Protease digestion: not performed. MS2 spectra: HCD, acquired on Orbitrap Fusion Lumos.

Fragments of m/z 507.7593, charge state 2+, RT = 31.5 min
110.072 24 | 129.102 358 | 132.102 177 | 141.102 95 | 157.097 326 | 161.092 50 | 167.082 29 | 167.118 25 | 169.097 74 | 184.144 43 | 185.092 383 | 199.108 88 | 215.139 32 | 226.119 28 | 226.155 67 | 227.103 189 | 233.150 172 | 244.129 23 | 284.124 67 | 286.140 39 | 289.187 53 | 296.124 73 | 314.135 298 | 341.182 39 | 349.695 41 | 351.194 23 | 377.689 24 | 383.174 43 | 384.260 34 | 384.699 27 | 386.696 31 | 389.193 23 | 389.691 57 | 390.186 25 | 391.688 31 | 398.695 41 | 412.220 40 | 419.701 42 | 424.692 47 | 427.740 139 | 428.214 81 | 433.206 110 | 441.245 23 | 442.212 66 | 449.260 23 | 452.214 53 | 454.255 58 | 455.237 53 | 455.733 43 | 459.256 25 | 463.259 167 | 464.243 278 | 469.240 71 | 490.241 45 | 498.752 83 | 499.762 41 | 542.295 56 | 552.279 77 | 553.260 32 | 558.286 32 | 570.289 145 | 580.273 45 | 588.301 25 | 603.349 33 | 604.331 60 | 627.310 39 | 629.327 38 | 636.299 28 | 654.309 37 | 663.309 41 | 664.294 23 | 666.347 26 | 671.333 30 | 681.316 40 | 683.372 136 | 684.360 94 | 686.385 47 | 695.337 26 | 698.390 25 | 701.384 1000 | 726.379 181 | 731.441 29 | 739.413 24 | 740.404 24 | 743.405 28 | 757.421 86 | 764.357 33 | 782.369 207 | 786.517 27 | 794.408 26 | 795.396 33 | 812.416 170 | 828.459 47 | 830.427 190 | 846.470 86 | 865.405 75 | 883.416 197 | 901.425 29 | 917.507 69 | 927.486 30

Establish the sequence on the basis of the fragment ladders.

Given a precursor m/z of 507.7593 and a charge of 2+, the neutral mass equals 1013.504 Da.

Here is the y series, read from the C-terminus and starting from water plus a proton (19.018):
y1 132.102: +113.084 = L/I
y2 233.150: +101.048 = T
y ion 604.331: +371.181 = a stretch of undetermined residues
y ion 701.384: +97.053 = P
y ion 830.427: +129.043 = E
y ion 927.486: +97.059 = P
From the final y ion to the whole peptide (MH+): 87.03 = S

Beginning at a proton (1.007), read the b ions from the N-terminus:
b2 185.092: +184.085 = tentatively P + S, order unknown
b3 314.135: +129.043 = E
b ion 654.309: +340.174 = a stretch of undetermined residues
b ion 782.369: +128.060 = Q
b ion 883.416: +101.047 = T
Final b -> MH+ less water: 113.08 = L/I

Across the two ladders, b 654.309 to the complement of y 604.331: 243.12 = tentatively D + K, or R + S, order unknown

That gives SPEP[243.12]QTL; these steps do not settle the rest. L = Leu or Ile.

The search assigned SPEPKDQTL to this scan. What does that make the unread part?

KD accounts for the 243.12 gap (calc. 243.122).
Peptide mass: 1013.503 Da (calculated).

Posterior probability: 99%
Fragment annotation: 132.102 y1; 233.150 y2; 604.331 y5; 701.384 y6; 351.194 y6++; 830.427 y7; 927.486 y8; 464.243 y8++; 185.092 b2; 314.135 b3; 654.309 b6; 782.369 b7; 391.688 b7++; 883.416 b8; 442.212 b8++; 215.139 y2-H2O; 683.372 y6-H2O; 684.360 y6-NH3; 812.416 y7-H2O; 455.237 y8-H2O++; 455.733 y8-NH3++; 167.082 b2-H2O; 296.124 b3-H2O; 636.299 b6-H2O; 764.357 b7-H2O; 383.174 b7-NH3++; 865.405 b8-H2O; 433.206 b8-H2O++; 157.097 a2; 286.140 a3; 498.752 prec-H2O++; 199.108 int PE-CO; 226.155 int PK; 227.103 int PE; 244.129 int KD; 341.182 int PKD; 469.240 int PKDQ; 570.289 int PKDQT; 695.337 int PEPKDQ